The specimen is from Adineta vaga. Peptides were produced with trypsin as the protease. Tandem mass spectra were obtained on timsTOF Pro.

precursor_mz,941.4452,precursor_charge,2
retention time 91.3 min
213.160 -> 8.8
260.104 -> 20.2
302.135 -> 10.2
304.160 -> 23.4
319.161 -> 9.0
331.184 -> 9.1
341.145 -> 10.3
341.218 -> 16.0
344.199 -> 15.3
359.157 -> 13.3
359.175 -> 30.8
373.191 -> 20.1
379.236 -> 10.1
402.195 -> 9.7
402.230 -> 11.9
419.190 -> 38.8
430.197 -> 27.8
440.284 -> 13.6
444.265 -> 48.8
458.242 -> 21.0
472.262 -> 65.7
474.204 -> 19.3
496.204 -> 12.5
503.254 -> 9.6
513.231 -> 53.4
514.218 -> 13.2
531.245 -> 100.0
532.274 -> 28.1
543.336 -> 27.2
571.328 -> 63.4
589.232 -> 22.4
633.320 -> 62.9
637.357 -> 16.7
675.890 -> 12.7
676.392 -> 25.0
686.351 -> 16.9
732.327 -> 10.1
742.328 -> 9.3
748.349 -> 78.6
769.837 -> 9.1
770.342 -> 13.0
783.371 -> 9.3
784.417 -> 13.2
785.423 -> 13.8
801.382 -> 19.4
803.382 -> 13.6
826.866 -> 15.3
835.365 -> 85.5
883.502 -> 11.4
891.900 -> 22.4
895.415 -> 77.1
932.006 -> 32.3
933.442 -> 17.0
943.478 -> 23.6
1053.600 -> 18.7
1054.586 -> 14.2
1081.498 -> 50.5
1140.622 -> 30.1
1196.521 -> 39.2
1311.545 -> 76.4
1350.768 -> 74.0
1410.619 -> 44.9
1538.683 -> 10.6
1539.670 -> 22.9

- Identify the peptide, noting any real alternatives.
  VLMGAVDDWFDTLDER
Confidence: very strong, 99%

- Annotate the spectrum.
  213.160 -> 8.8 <b2>
260.104 -> 20.2 <?>
302.135 -> 10.2 <?>
304.160 -> 23.4 <y2>
319.161 -> 9.0 <?>
331.184 -> 9.1 <?>
341.145 -> 10.3 <?>
341.218 -> 16.0 <?>
344.199 -> 15.3 <b3>
359.157 -> 13.3 <?>
359.175 -> 30.8 <internal MGAV>
373.191 -> 20.1 <internal LMGA>
379.236 -> 10.1 <?>
402.195 -> 9.7 <?>
402.230 -> 11.9 <?>
419.190 -> 38.8 <y3>
430.197 -> 27.8 <?>
440.284 -> 13.6 <?>
444.265 -> 48.8 <a5>
458.242 -> 21.0 <?>
472.262 -> 65.7 <b5>
474.204 -> 19.3 <?>
496.204 -> 12.5 <?>
503.254 -> 9.6 <?>
513.231 -> 53.4 <?>
514.218 -> 13.2 <?>
531.245 -> 100.0 <?>
532.274 -> 28.1 <y4>
543.336 -> 27.2 <a6>
571.328 -> 63.4 <b6>
589.232 -> 22.4 <?>
633.320 -> 62.9 <y5>
637.357 -> 16.7 <?>
675.890 -> 12.7 <?>
676.392 -> 25.0 <?>
686.351 -> 16.9 <b7>
732.327 -> 10.1 <y12-H2O++>
742.328 -> 9.3 <?>
748.349 -> 78.6 <y6>
769.837 -> 9.1 <y13++>
770.342 -> 13.0 <y13++ isotope>
783.371 -> 9.3 <b8-H2O>
784.417 -> 13.2 <?>
785.423 -> 13.8 <?>
801.382 -> 19.4 <b8>
803.382 -> 13.6 <?>
826.866 -> 15.3 <?>
835.365 -> 85.5 <y14++>
883.502 -> 11.4 <?>
891.900 -> 22.4 <y15++>
895.415 -> 77.1 <y7>
932.006 -> 32.3 <?>
933.442 -> 17.0 <?>
943.478 -> 23.6 <?>
1053.600 -> 18.7 <?>
1054.586 -> 14.2 <?>
1081.498 -> 50.5 <y8>
1140.622 -> 30.1 <?>
1196.521 -> 39.2 <y9>
1311.545 -> 76.4 <y10>
1350.768 -> 74.0 <?>
1410.619 -> 44.9 <y11>
1538.683 -> 10.6 <y13>
1539.670 -> 22.9 <?>